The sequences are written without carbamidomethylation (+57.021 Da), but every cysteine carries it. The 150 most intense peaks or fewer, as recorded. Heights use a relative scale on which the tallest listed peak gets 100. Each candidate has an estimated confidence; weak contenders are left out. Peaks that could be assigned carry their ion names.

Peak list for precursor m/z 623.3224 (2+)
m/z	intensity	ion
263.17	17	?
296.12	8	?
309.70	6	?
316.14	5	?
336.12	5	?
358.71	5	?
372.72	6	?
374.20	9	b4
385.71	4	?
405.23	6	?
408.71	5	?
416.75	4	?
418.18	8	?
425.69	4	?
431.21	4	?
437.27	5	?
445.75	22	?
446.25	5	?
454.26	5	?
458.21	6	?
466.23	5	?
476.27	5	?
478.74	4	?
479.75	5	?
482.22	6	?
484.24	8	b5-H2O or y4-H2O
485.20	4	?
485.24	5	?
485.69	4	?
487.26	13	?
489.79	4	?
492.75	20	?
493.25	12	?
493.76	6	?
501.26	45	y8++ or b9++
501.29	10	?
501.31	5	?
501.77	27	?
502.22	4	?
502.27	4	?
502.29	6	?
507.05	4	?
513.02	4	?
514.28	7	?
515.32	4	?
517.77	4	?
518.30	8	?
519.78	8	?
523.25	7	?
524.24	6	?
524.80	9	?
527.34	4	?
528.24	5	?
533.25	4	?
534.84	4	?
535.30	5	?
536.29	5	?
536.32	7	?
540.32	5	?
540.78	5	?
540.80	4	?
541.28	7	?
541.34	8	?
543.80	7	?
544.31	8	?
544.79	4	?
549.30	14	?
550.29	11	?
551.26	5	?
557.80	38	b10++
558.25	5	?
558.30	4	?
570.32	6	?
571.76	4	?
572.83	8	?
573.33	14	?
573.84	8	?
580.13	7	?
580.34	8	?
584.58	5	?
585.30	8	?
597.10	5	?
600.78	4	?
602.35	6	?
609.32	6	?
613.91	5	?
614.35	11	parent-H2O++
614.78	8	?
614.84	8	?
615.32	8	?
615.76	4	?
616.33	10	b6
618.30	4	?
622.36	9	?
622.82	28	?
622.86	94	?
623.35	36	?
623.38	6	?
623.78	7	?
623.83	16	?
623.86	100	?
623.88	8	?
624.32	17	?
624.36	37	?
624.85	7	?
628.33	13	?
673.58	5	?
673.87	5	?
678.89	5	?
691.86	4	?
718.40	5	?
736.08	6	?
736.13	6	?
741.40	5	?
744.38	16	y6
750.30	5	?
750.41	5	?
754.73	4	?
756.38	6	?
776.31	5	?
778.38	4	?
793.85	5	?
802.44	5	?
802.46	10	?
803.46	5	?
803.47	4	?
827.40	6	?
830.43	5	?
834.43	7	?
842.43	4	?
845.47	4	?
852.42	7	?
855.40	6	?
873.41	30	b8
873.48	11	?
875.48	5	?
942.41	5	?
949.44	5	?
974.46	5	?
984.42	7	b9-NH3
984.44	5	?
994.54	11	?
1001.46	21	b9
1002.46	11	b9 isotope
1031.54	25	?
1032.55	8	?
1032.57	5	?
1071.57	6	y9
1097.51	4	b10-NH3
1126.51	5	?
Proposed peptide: SSAQKNQEQLL
P(correct): 0.99
Theoretical neutral mass: 1244.6361 Da
Explained intensity: 15%
Bonds covered: 7 of 10
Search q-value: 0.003
Taxon: Homo sapiens

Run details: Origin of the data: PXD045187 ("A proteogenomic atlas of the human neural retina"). Organism of origin: Homo sapiens. Experimental condition: material: neural retina; clinical group: healthy (no visual impairment). Protease: chymotrypsin. MS instrument: timsTOF Pro 2. Fragment m/z values are accurate only to about 0.5.